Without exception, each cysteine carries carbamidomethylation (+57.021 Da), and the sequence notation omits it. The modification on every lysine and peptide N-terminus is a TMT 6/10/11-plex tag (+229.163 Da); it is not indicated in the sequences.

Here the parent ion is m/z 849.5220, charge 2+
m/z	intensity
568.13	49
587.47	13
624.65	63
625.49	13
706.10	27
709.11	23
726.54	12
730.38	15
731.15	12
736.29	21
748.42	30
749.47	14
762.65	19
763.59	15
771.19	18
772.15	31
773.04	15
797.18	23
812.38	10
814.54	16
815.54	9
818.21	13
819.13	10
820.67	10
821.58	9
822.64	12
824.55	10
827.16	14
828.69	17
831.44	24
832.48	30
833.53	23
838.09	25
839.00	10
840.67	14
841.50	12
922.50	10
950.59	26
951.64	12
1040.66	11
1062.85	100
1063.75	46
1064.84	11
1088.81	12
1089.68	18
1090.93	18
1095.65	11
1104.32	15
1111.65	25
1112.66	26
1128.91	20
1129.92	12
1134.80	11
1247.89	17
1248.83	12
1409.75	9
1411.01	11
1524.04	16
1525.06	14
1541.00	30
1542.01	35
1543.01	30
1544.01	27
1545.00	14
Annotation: 624.65 -> b7++, 568.13 -> b6++, 748.42 -> y6+, 950.59 -> b4+, 1111.65 -> y9+, 1247.89 -> b7+, 1524.04 -> b9+, 840.67 -> p-H2O++, 749.47 -> y6+ iso1, 1525.06 -> b9+ iso1, 587.47 -> b1+, 1248.83 -> b7+ iso1, 951.64 -> b4+ iso1, 1134.80 -> b6+, 1040.66 -> y8+, 1411.01 -> b8+, 922.50 -> a4+
Match: KAYELALYLR (99%)
Modifications: only the fixed ones | Molecular formula: C75[13C]8H134N16[15N]2O19 | Precursor error: +0.8 ppm | Intensity explained: 27% | Protein: Isoform IIb of Profilin-2 (PFN2, P35080-2) | Protein positions: 127-136 | Species: Homo sapiens | Observed mass: 1697.029 Da | Residues whose order the peaks leave open: Y3-E4, L5-A6

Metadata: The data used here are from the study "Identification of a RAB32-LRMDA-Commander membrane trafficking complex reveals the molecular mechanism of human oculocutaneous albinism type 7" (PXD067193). Sample origin: Homo sapiens. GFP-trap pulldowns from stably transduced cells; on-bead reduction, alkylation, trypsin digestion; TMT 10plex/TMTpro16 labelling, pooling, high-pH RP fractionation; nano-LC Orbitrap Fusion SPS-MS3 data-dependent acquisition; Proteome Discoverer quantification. Conditions of this sample: material: GFP-trap pulldown from cultured cells; treatment: GFP-trap pull-down; method: TMT 10plex, high-pH fractionated, SPS-MS3, Proteome Discoverer result file. The digestion used trypsin. Fragmentation technique: CID. Fragments were measured at unit resolution, so match them within 0.5 m/z.